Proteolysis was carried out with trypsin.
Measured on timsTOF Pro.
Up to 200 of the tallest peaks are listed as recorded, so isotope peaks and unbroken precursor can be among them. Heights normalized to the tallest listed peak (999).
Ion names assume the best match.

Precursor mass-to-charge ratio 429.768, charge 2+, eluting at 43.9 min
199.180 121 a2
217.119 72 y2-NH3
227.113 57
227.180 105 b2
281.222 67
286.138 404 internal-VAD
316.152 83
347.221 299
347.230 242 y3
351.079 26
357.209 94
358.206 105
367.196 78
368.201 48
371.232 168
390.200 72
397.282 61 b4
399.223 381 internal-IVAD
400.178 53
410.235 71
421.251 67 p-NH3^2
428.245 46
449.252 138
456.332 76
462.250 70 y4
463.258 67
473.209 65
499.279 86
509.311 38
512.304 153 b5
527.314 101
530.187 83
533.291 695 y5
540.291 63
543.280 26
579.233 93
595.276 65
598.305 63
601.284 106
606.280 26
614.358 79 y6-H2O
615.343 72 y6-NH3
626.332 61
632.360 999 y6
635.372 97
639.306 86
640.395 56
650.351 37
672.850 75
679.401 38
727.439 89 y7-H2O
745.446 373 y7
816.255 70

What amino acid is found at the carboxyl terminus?
Serine, S.

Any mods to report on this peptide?
None to report.

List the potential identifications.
{"LIVADLKS": "near certain, 99%"}